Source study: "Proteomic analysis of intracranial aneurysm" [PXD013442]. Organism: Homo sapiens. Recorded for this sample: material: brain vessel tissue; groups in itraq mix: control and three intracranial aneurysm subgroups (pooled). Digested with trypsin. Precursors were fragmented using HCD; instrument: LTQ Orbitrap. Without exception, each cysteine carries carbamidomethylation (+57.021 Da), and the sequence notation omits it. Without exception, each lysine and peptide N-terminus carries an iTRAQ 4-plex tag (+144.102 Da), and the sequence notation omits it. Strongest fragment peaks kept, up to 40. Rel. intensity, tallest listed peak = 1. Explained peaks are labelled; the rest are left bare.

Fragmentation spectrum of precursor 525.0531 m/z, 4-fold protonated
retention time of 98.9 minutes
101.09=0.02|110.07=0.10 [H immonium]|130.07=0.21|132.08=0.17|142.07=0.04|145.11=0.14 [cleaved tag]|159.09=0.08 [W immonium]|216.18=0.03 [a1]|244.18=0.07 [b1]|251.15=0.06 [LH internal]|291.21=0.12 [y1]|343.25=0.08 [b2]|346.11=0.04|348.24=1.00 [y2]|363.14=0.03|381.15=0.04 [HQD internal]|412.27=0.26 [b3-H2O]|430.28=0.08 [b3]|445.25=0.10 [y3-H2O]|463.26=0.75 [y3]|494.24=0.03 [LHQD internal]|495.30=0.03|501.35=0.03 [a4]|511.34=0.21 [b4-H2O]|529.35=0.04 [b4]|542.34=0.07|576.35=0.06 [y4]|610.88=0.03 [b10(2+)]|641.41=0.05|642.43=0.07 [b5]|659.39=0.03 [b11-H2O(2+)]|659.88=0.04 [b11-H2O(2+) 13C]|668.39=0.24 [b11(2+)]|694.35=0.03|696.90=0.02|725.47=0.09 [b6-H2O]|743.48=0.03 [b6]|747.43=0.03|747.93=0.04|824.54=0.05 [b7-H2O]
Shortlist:
1) VVSVLTVLHQDWLN[Deamidated]GK - near certain, 99%
PTMs: deamidation on N14; Elemental formula: C91[13C]6H157N23[15N]2O26; Calculated monoisotopic mass: 2096.1874 Da; Backbone bonds with an ion: 12 of 15